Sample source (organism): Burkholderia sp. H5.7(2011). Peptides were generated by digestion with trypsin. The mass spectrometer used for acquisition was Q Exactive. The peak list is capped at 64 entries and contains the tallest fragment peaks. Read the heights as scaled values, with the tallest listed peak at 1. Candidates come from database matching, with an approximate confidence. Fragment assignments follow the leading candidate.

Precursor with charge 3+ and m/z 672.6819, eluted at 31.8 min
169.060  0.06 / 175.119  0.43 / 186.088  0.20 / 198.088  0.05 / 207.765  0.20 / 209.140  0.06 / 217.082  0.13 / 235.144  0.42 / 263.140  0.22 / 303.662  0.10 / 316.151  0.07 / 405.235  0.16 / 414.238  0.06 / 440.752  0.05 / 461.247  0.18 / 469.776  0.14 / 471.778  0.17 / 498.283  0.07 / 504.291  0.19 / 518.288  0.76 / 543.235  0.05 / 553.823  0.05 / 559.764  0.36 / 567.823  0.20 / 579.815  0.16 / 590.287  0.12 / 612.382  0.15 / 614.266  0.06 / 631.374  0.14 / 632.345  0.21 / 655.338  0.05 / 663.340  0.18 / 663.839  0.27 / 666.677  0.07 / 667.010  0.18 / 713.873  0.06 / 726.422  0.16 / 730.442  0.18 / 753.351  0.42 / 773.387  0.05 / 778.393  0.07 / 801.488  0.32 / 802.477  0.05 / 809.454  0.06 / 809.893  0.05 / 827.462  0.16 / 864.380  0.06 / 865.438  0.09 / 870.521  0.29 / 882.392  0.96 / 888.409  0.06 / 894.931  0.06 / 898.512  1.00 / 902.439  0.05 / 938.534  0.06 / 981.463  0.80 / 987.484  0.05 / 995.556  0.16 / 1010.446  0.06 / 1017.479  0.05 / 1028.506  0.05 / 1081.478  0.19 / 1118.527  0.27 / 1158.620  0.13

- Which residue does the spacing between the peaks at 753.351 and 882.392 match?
  Gap 129.041: glutamate (E), residue mass 129.043.

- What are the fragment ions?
  175.12  y1 +R
461.25  y4 +TAN
590.29  y5 +E
753.35  y6 +Y
882.39  y7 +E
981.46  y8 +V
1118.53  y9 +H
559.76  y9++
809.89  y14++
612.38  b6
726.42  b7 +N
827.46  b8 +T
414.24  b8++
898.51  b9 +A
518.29  b10++ +H
567.82  b11++ +V
632.35  b12++ +E
713.87  b13++ +Y
778.39  b14++ +E
864.38  y7-H2O
809.45  b8-H2O
405.24  b8-H2O++
440.75  b9-H2O++
666.68  parent-H2O+++
667.01  parent-NH3+++

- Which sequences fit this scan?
  ARGITINTAHVEYETANR
Match probability: 99%
Other contenders: none
Probable second peptide in the scan: GQYGHAVITLER (2+), giving b2 186.09, b6 614.27, y5 631.37, y6 730.44, y8 938.53, y9 995.56, y10 1158.62